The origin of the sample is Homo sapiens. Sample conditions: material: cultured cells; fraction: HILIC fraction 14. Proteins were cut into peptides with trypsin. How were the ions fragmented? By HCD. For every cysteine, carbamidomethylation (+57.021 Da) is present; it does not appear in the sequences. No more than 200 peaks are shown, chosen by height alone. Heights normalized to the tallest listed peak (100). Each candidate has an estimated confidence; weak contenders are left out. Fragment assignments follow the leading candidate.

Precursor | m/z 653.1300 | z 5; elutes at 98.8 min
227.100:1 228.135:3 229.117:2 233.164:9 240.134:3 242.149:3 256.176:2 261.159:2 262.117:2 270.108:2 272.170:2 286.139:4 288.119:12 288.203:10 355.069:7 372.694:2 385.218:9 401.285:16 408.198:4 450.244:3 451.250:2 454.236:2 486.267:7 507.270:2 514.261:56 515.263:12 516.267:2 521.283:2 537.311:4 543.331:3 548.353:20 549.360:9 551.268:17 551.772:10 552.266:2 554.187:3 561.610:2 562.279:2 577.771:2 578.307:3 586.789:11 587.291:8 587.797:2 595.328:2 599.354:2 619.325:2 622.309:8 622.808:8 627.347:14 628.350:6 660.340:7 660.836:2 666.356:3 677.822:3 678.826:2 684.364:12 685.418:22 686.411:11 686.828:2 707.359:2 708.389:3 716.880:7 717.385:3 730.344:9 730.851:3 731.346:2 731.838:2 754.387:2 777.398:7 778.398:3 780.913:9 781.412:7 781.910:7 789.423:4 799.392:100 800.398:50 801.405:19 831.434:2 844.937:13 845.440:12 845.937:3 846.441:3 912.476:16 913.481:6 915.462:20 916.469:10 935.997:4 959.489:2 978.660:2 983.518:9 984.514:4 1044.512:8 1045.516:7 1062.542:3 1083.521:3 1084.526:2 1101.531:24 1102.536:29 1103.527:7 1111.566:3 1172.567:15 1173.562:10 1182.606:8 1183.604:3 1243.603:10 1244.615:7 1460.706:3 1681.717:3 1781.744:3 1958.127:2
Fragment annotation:
288.203: y2
401.285: y3
548.353: y4
685.418: y5
915.462: y7
1044.512: y8
1101.531: y9
551.268: y9 2+
1172.567: y10
586.789: y10 2+
1243.603: y11
622.309: y11 2+
686.828: y12 2+
730.344: y13 2+
959.489: y26 3+
256.176: b2
385.218: b3
514.261: b4
627.347: b5
684.364: b6
799.392: b7
912.476: b8
983.518: b9
1111.566: b10
1182.606: b11
660.340: b12 2+
716.880: b13 2+
780.913: b14 2+
844.937: b15 2+
1083.521: y9-H2O
677.822: y12-H2O 2+
666.356: b6-H2O
935.997: b17-H2O 2+
486.267: a4
599.354: a5
229.117: int. VE
233.164: int. FL-CO
242.149: int. IQ
261.159: int. FL
270.108: int. SEA-H2O
286.139: int. LGD
288.119: int. SEA
408.198: int. AQAH
450.244: int. QAHI
507.270: int. HIQQ
515.263: b4 13C
516.267: b4 13C2
549.360: y4 13C
551.772: y9 2+ 13C
587.291: y10 2+ 13C
587.797: y10 2+ 13C2
622.808: y11 2+ 13C
628.350: b5 13C
660.836: b12 2+ 13C
717.385: b13 2+ 13C
730.851: y13 2+ 13C
731.346: y13 2+ 13C2
781.412: b14 2+ 13C
781.910: b14 2+ 13C2
800.398: b7 13C
801.405: b7 13C2
845.440: b15 2+ 13C
845.937: b15 2+ 13C2
846.441: b15 2+ 13C3
913.481: b8 13C
916.469: y7 13C
984.514: b9 13C
1045.516: y8 13C
1084.526: y9-H2O 13C
1102.536: y9 13C
1173.562: y10 13C
1183.604: b11 13C
1244.615: y11 13C
ID: RVEELGDLAQAHIQQLSEAAGEDDHFLIR with an M+1 precursor (prob. 85%)
Elemental formula: C140H222N42O48 | Explained intensity: 87% | Protein: RAB7A-interacting MON1-CCZ1 complex subunit 1 (RIMOC1, A6NDU8) | Species: Homo sapiens | Order taken from the database: R1-V2, I28-R29